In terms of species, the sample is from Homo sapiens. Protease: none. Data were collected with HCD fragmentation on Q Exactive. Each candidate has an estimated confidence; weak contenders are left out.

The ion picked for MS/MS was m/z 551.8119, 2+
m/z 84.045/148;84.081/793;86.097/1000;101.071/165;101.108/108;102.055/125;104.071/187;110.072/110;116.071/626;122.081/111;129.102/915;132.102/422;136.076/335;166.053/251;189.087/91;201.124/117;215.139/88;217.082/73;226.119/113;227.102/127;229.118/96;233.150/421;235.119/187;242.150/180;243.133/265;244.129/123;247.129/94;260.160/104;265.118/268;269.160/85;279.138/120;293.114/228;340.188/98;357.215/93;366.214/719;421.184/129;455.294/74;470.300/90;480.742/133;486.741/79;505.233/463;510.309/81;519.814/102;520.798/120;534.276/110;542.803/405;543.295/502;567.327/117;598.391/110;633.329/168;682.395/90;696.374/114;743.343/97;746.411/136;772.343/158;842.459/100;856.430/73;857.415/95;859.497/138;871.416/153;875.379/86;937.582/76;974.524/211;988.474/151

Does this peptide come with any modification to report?
Yes, the peptide carries oxidation on M9.

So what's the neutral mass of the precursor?
The neutral mass is 1101.609 Da, from (m/z − 1.00728) × 2.

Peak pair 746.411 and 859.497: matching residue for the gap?
The spacing comes out at 113.086. That corresponds to leucine or isoleucine (L/I), residue mass 113.084.

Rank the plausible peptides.
KDILKPEIM[+15.9949]
Assignment confidence: 99%
Could also be: nothing close

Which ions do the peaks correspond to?
imm L/I: 86.10
imm K-NH3: 84.08
prec-NH3++: 543.30
y4: 505.23
prec-H2O++: 542.80
y1: 166.05
y8: 974.52
y5: 633.33
imm E-H2O: 84.05
y7: 859.50
y6: 746.41
b2-NH3: 227.10
imm E: 102.06
b2: 244.13
y2: 279.14
b2-H2O: 226.12
b5: 598.39
a1: 101.11
prec-CH4SO++: 519.81
b3-NH3: 340.19
b3: 357.22
b4: 470.30
y2-CH4SO: 215.14
b8: 937.58

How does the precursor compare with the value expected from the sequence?
We calculate m/z 551.8125, so the error is -1.0 ppm.

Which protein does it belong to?
Exosome complex component RRP4 (EXOSC2, Q13868), residues 269 to 277.

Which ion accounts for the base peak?
That peak, m/z 86.097, is imm L/I: the immonium ion of leucine or isoleucine.